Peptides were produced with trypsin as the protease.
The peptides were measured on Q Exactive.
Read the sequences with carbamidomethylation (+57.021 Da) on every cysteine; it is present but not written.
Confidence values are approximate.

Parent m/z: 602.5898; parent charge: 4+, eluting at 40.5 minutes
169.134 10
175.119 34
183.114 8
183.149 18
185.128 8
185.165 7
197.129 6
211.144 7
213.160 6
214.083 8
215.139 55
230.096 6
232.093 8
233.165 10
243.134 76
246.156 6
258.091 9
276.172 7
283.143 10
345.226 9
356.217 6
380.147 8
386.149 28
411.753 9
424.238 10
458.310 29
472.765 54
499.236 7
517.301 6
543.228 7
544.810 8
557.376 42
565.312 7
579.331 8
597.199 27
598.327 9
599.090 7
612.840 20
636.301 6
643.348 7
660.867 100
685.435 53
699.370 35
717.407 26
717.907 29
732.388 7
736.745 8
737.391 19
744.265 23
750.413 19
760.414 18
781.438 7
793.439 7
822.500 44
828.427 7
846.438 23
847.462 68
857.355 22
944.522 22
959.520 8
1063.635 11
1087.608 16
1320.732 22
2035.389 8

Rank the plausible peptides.
KALEEAGFKLPCQLHQVIVAR
Reliability: 99%

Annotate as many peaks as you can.
y1: 175.119
b2-NH3: 183.114
int(LP-CO): 183.149
int(AL): 185.128
int(VI-CO): 185.165
int(LP): 211.144
int(VI): 213.160
int(LE-CO): 215.139
int(PC-CO): 230.096
int(LE): 243.134
y2: 246.156
int(PC): 258.091
int(FK): 276.172
y3: 345.226
int(PCQ): 386.149
y7^2: 411.753
y4: 458.310
int(LPCQ): 499.236
y5: 557.376
p-NH3^4: 598.327
y11^2: 660.867
y6: 685.435
b7: 699.370
y12^2: 717.407
y12^2+i: 717.907
y19^3: 736.745
y20^3: 760.414
y13^2: 781.438
b14^2: 793.439
y7: 822.500
b8-H2O: 828.427
b8: 846.438
y9: 1063.635
b10: 1087.608
y11: 1320.732

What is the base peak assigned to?
The peak at m/z 660.867 comes from y11^2, that is, the last 11 residues (PCQLHQVIVAR), charge 2+.

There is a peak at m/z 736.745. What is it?
It is y19^3 at m/z 736.745: the last 19 residues (LEEAGFKLPCQLHQVIVAR), charge 3+.